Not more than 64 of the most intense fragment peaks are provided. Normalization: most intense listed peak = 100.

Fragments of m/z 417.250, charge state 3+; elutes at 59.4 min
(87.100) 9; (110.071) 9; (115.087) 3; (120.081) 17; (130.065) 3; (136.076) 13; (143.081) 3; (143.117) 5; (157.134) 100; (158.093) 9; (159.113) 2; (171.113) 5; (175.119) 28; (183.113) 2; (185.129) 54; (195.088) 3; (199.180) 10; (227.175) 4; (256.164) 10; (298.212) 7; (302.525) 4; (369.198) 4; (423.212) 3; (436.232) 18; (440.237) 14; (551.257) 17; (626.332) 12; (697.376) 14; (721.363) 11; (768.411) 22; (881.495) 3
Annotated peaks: 175.119 -> y1+ +R, 369.198 -> y3+ +GH, 440.237 -> y4+ +A, 626.332 -> y6+ +SV, 697.376 -> y7+ +A, 768.411 -> y8+ +A, 881.495 -> y9+ +I, 185.129 -> b2+ +AL, 256.164 -> b3+ +A, 158.093 -> y1-NH3+, 423.212 -> y4-NH3+, 157.134 -> a2+, 115.087 -> internal-AA-CO, 143.081 -> internal-AA, 143.117 -> internal-VA-CO, 171.113 -> internal-VA, 195.088 -> internal-GH, 199.180 -> internal-LI-CO, 227.175 -> internal-LI, 298.212 -> internal-LAL, 110.071 -> immonium H
Best candidate: ALALIAASVAGHR (0.99)
PTMs: none; Molecular formula: C55H96N18O15; Calculated monoisotopic mass: 1248.7303 Da; Cleavages seen: 9 of 12; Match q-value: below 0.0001; Residues the ladder does not order: A1-L2, S8-V9, G11-H12

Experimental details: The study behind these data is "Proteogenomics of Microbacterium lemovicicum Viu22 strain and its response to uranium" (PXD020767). Organism of origin: Microbacterium sp. LEw-1055. Shotgun proteomics of the bacterium Microbacterium lemovicicum Viu22 exposed to 10 µM uranyl nitrate versus an untreated control, sampled at 30 min, 4 h and 24 h. Proteins were identified against a database derived from the strain's complete genome. Conditions of this sample: strain: Viu22. For digestion, trypsin was used. What were the spectra measured on? Q Exactive HF.